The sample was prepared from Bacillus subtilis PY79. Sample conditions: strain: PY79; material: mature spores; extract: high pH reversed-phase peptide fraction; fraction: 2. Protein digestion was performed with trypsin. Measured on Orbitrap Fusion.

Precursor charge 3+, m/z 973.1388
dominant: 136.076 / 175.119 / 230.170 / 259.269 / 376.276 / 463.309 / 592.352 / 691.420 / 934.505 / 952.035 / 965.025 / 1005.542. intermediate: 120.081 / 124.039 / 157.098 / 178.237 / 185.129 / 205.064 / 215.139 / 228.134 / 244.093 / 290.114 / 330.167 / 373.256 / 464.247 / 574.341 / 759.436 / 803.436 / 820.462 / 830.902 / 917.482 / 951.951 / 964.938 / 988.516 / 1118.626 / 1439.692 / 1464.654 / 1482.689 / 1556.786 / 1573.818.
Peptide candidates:
  GM[+15.9949]SQDTITDLATEIGSYLANEVESK[+229.1629]	probable
Mods: oxidation on M2 and a TMT 6/10/11-plex tag on K25
Calculated mass: 2916.4113 Da
Mass error: -5.7 ppm
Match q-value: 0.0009
Protein match: Uncharacterized protein YmfJ (ymfJ, O31768)
Location: 25-49
Measured neutral mass: 2916.395 Da
Ion assignments:
* 376.276 = y1
* 463.309 = y2
* 592.352 = y3
* 691.420 = y4
* 820.462 = y5
* 934.505 = y6
* 1005.542 = y7
* 1118.626 = y8
* 205.064 = b2
* 574.341 = y3-H2O
* 803.436 = y5-NH3
* 917.482 = y6-NH3
* 988.516 = y7-NH3
* 185.129 = internal LA
* 215.139 = internal TI
* 244.093 = internal QD
* 330.167 = internal DTI
* 136.076 = imm Y
* 230.170 = cleaved tag